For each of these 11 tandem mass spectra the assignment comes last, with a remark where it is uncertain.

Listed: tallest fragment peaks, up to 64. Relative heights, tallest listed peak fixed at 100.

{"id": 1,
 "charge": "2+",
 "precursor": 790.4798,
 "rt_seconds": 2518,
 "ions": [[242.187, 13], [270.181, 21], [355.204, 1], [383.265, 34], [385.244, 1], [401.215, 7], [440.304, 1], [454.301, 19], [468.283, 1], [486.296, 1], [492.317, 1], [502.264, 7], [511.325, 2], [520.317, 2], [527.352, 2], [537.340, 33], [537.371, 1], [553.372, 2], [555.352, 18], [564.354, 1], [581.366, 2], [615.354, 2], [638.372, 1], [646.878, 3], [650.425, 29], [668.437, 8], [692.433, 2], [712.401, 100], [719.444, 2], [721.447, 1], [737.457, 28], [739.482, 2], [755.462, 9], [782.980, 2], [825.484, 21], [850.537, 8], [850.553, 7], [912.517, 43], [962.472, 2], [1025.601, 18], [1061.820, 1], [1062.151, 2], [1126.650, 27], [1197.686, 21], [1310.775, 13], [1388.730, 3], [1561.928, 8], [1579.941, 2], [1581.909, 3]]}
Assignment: (+57.02)-VLLATLSIPITPER
ID confidence: likely
What each peak is:
a2+	242.187
b2+	270.181
b3+	383.265
y3+	401.215
b4+	454.301
y4+	502.264
b5-H2O+	537.340
b5+	555.352
y12-H2O++	646.878
b6-H2O+	650.425
b6+	668.437
y6+	712.401
b7-H2O+	737.457
b7+	755.462
y7+	825.484
b8-H2O+	850.537
y8+	912.517
y9+	1025.601
y10+	1126.650
y11+	1197.686
y12+	1310.775
parent+	1579.941

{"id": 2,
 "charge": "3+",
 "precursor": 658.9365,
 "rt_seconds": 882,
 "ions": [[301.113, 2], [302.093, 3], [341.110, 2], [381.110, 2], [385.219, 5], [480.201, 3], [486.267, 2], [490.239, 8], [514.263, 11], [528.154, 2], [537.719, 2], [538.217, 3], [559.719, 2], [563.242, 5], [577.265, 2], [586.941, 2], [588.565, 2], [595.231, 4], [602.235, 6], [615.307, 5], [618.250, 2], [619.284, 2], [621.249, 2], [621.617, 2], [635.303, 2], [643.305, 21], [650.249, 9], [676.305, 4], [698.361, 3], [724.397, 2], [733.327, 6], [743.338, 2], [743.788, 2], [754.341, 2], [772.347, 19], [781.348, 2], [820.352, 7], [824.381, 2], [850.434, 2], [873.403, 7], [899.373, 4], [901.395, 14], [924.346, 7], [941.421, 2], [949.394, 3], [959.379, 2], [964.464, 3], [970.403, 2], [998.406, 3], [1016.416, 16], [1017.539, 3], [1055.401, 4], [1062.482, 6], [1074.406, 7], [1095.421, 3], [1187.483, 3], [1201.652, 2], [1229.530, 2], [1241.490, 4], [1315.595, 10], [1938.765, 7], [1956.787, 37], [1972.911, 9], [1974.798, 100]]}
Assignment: RLDEEEEDN(-17.03)EGGEWER
ID confidence: likely
What each peak is:
internal-N(-17.03)EGG	341.110
b3+	385.219
y8++	480.201
a4+	486.267
y3+	490.239
b4+	514.263
y9++	537.719
y9++ 13C	538.217
y10++	602.235
a5+	615.307
y4+	619.284
b5+	643.305
b11++	650.249
y5+	676.305
y6+	733.327
b6-H2O+	754.341
b6+	772.347
b7+	901.395
y8+	959.379
b8-H2O+	998.406
b8+	1016.416
y9+	1074.406
b9-H2O+	1095.421
parent+	1974.798

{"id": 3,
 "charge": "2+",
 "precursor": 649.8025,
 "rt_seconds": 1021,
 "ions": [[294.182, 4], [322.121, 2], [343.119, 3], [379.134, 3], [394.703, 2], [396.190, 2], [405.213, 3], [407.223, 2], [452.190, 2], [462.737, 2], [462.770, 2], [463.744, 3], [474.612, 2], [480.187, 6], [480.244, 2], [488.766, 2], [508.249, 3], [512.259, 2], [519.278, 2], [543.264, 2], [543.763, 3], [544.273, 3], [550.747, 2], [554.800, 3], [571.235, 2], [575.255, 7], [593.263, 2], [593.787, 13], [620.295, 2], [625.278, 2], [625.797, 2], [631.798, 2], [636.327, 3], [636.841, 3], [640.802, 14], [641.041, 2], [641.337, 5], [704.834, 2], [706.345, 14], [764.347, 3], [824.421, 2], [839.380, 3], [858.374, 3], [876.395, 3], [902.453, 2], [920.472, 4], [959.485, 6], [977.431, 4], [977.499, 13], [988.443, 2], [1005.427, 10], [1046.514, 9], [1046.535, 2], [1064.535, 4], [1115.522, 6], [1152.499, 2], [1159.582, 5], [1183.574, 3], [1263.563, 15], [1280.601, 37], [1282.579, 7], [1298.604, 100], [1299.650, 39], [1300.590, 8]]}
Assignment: D(-18.01)HSGTLGPEEFK
ID confidence: likely
Runners-up: DHS(-18.01)GTLGPEEFK [unlikely]
What each peak is under the best match:
y2+	294.182
b4+	379.134
y3-H2O+	405.213
a5+	452.190
b5+	480.187
y9-H2O++	480.244
b6-H2O+	575.255
b6+	593.263
parent-H2O++	640.802
y6+	706.345
b9-H2O+	858.374
b9+	876.395
y8-H2O+	902.453
y8+	920.472
y9-H2O+	959.485
a10+	977.431
y9+	977.499
b10+	1005.427
y10-H2O+	1046.514
y10+	1064.535
b11+	1152.499
y11-H2O+	1183.574
parent+	1298.604

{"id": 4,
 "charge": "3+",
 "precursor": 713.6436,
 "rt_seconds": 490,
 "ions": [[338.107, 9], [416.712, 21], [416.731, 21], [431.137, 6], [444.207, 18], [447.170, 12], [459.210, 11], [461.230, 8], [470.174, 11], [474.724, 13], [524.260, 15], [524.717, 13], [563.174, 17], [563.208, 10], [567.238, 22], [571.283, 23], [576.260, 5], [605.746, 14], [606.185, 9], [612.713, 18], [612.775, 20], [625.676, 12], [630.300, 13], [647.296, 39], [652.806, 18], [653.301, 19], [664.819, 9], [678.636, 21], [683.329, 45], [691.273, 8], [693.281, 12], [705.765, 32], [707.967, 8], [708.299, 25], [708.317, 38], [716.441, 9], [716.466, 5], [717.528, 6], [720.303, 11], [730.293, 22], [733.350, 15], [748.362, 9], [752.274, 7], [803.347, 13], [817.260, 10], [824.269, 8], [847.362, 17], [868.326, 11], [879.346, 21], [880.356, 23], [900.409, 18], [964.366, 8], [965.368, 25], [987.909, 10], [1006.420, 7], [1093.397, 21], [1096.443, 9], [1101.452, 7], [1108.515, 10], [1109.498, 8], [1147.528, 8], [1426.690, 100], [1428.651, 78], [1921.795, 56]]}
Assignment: KGTGD(+14.02)C(+57.02)SDEEVDGKADGADAK
ID confidence: unlikely
Runners-up: K(+14.02)GTGDC(+57.02)SDEEVDGKADGADAK [unlikely]; KGTGDC(+57.02)SD(+14.02)EEVDGKADGADAK [unlikely]
What each peak is under the best match:
y9++	416.712
y5-NH3+	444.207
y5+	461.230
y6+	576.260
y7+	647.296
y13++	652.806
parent-NH3+++	707.967
b7+	720.303
b9+	964.366
b20-H2O++	987.909
b10+	1093.397
b19+	1921.795

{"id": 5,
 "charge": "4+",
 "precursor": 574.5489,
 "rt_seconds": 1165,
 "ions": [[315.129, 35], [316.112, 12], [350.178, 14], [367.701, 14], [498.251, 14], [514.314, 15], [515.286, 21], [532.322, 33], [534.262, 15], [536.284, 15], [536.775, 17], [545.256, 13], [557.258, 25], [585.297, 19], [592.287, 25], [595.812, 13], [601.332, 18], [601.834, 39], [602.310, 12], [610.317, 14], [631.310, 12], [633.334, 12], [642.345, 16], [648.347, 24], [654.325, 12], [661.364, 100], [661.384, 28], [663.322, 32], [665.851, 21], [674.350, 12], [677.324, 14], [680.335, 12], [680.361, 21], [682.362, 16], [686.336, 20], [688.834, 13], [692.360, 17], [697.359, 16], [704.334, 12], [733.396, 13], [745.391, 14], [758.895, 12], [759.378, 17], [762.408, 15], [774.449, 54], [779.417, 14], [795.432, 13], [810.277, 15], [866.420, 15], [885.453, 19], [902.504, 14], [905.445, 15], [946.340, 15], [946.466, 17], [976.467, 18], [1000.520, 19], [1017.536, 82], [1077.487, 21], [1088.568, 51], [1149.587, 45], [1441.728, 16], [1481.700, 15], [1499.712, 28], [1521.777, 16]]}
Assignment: QKHSQAVE(+57.02)ELADQLEQTKR
ID confidence: likely
Runners-up: QKHSQAVEE(+57.02)LADQLEQTKR [unlikely]
What each peak is under the best match:
internal-ADQ	315.129
internal-E(+57.02)E	316.112
y4-H2O+	514.314
y4+	532.322
y9-NH3++	536.284
b5-NH3+	592.287
y10++	601.332
b16+++	631.310
y5+	661.364
b6-NH3+	663.322
y11++	665.851
b12-NH3++	688.834
y12++	758.895
y6+	774.449
b7+	779.417
y7+	902.504
b16++	946.466
y8-NH3+	1000.520
y8+	1017.536
b9-NH3+	1077.487
y9+	1088.568

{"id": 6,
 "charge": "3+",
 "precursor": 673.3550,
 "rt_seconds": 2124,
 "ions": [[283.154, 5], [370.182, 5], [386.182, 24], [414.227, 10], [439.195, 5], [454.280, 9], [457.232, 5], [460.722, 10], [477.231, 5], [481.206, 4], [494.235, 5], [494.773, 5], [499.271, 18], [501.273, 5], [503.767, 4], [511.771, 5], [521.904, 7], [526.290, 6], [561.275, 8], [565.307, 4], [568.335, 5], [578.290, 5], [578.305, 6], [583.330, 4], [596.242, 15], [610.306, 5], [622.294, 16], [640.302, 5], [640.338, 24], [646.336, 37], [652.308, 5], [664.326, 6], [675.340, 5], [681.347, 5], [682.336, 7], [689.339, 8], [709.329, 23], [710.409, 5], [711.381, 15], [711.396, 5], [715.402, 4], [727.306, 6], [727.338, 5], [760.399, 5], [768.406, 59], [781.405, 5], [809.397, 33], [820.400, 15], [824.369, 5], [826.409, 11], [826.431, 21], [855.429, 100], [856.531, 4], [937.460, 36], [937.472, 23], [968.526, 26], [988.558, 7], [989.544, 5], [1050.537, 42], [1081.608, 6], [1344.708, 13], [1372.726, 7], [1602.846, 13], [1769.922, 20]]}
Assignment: TFHIFYQLLSGAGEH(+57.02)LK
ID confidence: likely
What each peak is:
y4-H2O++	283.154
b3+	386.182
y3+	454.280
b7-NH3++	460.722
internal-GEH(+57.02)L	494.235
b4+	499.271
y4-H2O+	565.307
y4+	583.330
y5+	640.338
b5+	646.336
b12-NH3++	681.347
y6+	711.381
y13++	760.399
y7+	768.406
a6+	781.405
b6+	809.397
y8+	855.429
b7+	937.460
y9+	968.526
b8+	1050.537
y10+	1081.608
y12+	1372.726
y15+	1769.922

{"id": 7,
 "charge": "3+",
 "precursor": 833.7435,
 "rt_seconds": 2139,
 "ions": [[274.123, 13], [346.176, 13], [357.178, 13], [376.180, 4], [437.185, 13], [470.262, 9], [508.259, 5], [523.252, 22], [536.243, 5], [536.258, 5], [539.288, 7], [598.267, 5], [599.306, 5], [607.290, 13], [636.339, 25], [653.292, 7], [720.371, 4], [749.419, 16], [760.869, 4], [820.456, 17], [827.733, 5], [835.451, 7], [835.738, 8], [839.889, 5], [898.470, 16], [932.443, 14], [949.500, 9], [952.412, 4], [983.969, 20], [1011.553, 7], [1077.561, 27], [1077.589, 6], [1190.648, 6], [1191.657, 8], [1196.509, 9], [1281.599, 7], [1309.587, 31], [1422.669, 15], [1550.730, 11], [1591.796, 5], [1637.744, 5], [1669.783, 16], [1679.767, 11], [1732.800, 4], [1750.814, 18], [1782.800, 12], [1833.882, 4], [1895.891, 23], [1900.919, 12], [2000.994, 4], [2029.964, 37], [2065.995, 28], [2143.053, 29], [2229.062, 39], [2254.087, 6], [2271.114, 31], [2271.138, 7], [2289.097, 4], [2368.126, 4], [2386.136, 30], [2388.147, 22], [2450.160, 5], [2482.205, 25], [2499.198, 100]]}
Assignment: IDQLEC(+57.02)DH(+57.02)QLIQEALIFDNK
ID confidence: possible
Runners-up: IDQLEC(+57.02)D(+57.02)HQLIQEALIFDNK [unlikely]
What each peak is under the best match:
b3+	357.178
y3+	376.180
b4+	470.262
y4+	523.252
y9++	539.288
b5+	599.306
y5+	636.339
y6+	749.419
y7+	820.456
parent-H2O+++	827.733
b15++	932.443
y8+	949.500
y9+	1077.561
y10+	1190.648
y10+ 13C	1191.657
b9+	1196.509
a10+	1281.599
b10+	1309.587
b11+	1422.669
b12+	1550.730
b13+	1679.767
b14-H2O+	1732.800
b14+	1750.814
y15+	1900.919
y16+	2029.964
y17+	2143.053
y18-NH3+	2254.087
y18+	2271.114
y19-H2O+	2368.126
y19+	2386.136

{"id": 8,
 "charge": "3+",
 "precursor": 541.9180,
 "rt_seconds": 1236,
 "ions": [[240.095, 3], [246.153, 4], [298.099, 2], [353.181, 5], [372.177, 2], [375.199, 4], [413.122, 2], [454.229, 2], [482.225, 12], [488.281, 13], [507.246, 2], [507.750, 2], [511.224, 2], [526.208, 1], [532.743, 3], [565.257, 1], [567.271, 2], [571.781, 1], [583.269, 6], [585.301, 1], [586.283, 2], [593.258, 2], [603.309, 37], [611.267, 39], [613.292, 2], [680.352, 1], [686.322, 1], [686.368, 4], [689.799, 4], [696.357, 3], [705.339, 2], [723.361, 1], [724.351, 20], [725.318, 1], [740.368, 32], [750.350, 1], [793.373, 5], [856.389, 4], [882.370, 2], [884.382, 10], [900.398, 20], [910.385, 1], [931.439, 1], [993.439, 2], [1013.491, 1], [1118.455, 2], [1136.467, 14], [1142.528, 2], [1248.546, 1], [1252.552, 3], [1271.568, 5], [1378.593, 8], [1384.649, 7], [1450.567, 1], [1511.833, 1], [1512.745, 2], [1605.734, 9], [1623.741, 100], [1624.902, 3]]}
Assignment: QE(-18.01)LEEIC(+57.02)HDLEAR
ID confidence: probable
Explained intensity: 88%
Bonds covered: 11 of 12
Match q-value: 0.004
What each peak is:
b2+	240.095
y2+	246.153
b3+	353.181
internal-LEE	372.177
y3+	375.199
internal-C(+57.02)HD	413.122
a4+	454.229
b4+	482.225
y4+	488.281
y8++	507.246
y8++ 13C	507.750
b8++	511.224
internal-IC(+57.02)HD	526.208
a5+	583.269
y5-H2O+	585.301
y5-NH3+	586.283
b5-H2O+	593.258
y5+	603.309
b5+	611.267
b11++	689.799
a6+	696.357
b6+	724.351
b12++	725.318
y6+	740.368
a7+	856.389
b7+	884.382
y7+	900.398
y8+	1013.491
b9-H2O+	1118.455
b9+	1136.467
y9+	1142.528
y10+	1271.568
b11+	1378.593
y11+	1384.649
parent+	1623.741

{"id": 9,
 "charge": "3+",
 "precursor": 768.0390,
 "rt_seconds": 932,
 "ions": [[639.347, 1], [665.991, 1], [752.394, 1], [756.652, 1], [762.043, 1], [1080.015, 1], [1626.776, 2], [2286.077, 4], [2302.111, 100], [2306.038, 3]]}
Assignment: unidentified

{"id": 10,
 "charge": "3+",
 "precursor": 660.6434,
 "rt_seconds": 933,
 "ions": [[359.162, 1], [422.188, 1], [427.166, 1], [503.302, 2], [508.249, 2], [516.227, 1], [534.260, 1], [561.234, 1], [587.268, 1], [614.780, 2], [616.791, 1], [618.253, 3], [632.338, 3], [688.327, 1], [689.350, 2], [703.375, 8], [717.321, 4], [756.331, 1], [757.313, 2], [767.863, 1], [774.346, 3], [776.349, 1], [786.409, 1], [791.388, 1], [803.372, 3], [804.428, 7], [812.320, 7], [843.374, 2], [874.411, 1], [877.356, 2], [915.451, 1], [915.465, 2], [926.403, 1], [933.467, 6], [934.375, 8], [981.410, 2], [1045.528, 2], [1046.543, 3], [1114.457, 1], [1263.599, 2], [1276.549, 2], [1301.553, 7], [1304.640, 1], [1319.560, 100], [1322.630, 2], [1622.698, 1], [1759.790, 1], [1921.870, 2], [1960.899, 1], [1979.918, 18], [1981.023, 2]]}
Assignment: (+57.02)-KMEDGVGC(+57.02)LETAEEAKR
ID confidence: unlikely
Runners-up: KM(+57.02)EDGVGC(+57.02)LETAEEAKR [unlikely]; KME(+57.02)DGVGC(+57.02)LETAEEAKR [unlikely]; K(+57.02)MEDGVGC(+57.02)LETAEEAKR [unlikely]
What each peak is under the best match:
b6++	359.162
y4+	503.302
b4+	561.234
b5+	618.253
y5+	632.338
y6+	703.375
b6+	717.321
b7-H2O+	756.331
b7-NH3+	757.313
y14++	767.863
b7+	774.346
y7-H2O+	786.409
y7+	804.428
y8-H2O+	915.451
y8+	933.467
b8+	934.375
y9+	1046.543
y11+	1263.599
parent+	1979.918

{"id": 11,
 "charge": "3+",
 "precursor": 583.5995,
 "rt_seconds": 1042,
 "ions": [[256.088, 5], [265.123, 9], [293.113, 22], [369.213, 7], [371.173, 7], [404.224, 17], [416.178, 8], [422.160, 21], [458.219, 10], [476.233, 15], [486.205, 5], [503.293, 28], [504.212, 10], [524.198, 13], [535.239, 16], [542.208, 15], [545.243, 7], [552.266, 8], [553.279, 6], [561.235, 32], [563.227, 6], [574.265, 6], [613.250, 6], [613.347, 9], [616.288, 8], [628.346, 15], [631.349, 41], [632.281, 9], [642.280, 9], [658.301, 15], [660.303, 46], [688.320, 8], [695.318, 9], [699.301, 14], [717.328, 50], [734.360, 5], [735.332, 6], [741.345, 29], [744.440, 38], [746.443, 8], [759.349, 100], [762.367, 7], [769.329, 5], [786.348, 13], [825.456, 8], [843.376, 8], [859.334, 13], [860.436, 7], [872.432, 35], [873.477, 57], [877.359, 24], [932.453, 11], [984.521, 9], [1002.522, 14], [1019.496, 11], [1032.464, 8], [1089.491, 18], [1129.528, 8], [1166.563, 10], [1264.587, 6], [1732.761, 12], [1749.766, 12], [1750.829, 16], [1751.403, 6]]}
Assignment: KMEDGVGC(+57.02)LET(-18.01)AEEAK
ID confidence: unlikely
Runners-up: KMEDGVGC(+57.02)LE(-18.01)TAEEAK [unlikely]
What each peak is under the best match:
b3-H2O+	371.173
y4-H2O+	458.219
y4+	476.233
b4-H2O+	486.205
b4+	504.212
y10++	545.243
b5+	561.235
b6-H2O+	642.280
b6+	660.303
b7-H2O+	699.301
b7+	717.328
y7-H2O+	741.345
y7+	759.349
b8-H2O+	859.334
y8+	872.432
b8+	877.359
y9+	1032.464
y10+	1089.491

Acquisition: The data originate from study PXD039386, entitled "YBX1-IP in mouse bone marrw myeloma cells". Source organism: Mus musculus. Conditions of this sample: material: bone marrow myeloma cells; treatment: immunoprecipitation with anti-YBX1 antibody; extract: YBX1 immunoprecipitate, in-gel trypsin digest. Proteins were subjected to digestion with trypsin. The spectra come from Q Exactive HF, and fragmentation was by CID.